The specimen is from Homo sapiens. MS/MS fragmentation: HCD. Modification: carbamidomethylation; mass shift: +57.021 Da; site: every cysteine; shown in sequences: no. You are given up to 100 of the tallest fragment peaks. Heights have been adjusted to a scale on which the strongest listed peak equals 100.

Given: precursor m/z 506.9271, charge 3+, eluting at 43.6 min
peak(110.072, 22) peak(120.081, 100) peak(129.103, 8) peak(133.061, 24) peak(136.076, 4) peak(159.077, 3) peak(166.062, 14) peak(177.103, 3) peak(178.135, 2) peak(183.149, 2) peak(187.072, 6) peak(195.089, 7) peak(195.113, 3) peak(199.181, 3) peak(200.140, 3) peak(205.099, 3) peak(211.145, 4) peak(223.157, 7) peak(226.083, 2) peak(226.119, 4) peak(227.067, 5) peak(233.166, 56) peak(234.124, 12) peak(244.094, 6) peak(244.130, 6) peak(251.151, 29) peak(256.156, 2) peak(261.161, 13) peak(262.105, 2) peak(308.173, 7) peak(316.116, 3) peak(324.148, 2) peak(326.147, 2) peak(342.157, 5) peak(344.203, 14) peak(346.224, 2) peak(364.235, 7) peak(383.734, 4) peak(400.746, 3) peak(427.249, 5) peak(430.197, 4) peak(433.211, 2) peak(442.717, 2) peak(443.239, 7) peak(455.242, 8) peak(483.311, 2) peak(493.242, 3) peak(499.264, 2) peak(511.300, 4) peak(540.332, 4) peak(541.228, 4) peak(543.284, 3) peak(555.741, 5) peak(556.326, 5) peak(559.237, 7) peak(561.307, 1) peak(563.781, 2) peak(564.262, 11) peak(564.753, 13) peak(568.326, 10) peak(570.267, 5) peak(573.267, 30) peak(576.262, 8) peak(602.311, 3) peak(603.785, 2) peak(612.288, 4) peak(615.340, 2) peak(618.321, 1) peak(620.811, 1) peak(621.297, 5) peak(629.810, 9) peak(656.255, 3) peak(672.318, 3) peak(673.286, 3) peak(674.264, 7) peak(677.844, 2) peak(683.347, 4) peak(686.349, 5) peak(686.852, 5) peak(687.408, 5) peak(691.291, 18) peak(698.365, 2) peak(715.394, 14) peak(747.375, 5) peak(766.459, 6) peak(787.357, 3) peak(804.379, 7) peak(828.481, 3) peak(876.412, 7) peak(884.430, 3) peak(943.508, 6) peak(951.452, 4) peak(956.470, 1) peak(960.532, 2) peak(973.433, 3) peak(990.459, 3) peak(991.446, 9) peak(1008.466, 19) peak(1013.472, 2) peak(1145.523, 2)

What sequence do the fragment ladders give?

Precursor m/z 506.9271, charge 3+, neutral mass 1517.759 Da.

From a start of water plus a proton (19.018), the y ions read from the C-terminal end:
y1 133.061: +114.043 = N
y2 262.105: +129.044 = E
y(n) 576.262: +314.157 = possibly K + W, or Q + W
y(n) 691.291: +115.029 = D
y(n) 804.379: +113.088 = L/I
y(n) 951.452: +147.073 = F
y(n) 1008.466: +57.014 = G
y(n) 1145.523: +137.057 = H
Gap from the last y ion to MH+: 373.24 = residues left unassigned

From a start of one proton (1.007), the b ions read from the N-terminal end:
b2 261.161: +260.154 = possibly F + L/I
b4 511.300: +250.139 = possibly H + L/I
b5 568.326: +57.026 = G
b6 715.394: +147.068 = F
b7 828.481: +113.087 = L/I
b8 943.508: +115.027 = D

Joining the ladders at b 261.161 and y 1145.523: 113.09 = L/I

Combined: [260.154]LHGFLD[314.157]EN. These steps give only the mass of each gap. L = Leu or Ile.

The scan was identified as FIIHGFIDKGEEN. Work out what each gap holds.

- FI: calculated 260.152, observed 260.154
- KGE: calculated 314.159, observed 314.157
Total: 1517.751 Da calculated, 1517.759 Da from the precursor.

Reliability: 99%
Ions assigned: immonium H = 110.072 | immonium F = 120.081 | y1 = 133.061 | internal GE-CO = 159.077 | internal GF-CO = 177.103 | internal GE = 187.072 | internal HG = 195.089 | internal GF = 205.099 | internal IH-CO = 223.157 | a2 = 233.166 | y2-H2O = 244.094 | internal DK = 244.130 | internal IH = 251.151 | b4^2 = 256.156 | b2 = 261.161 | y2 = 262.105 | internal IHG = 308.173 | internal GEE = 316.116 | internal HGF = 342.157 | internal IIH = 364.235 | internal DKGE = 430.197 | internal GFID = 433.211 | internal IHGF = 455.242 | a4 = 483.311 | b4 = 511.300 | a5 = 540.332 | y5-NH3 = 559.237 | y10-H2O^2 = 564.262 | y10-NH3^2 = 564.753 | b5 = 568.326 | y10^2 = 573.267 | y5 = 576.262 | y11-NH3^2 = 621.297 | y11^2 = 629.810 | y6-H2O = 673.286 | y6-NH3 = 674.264 | y12-NH3^2 = 677.844 | y12^2 = 686.349 | y12^2 13C = 686.852 | y6 = 691.291 | b6 = 715.394 | y7-NH3 = 787.357 | y7 = 804.379 | b7 = 828.481 | b8 = 943.508 | y8 = 951.452 | y9-H2O = 990.459 | y9-NH3 = 991.446 | y9 = 1008.466 | y10 = 1145.523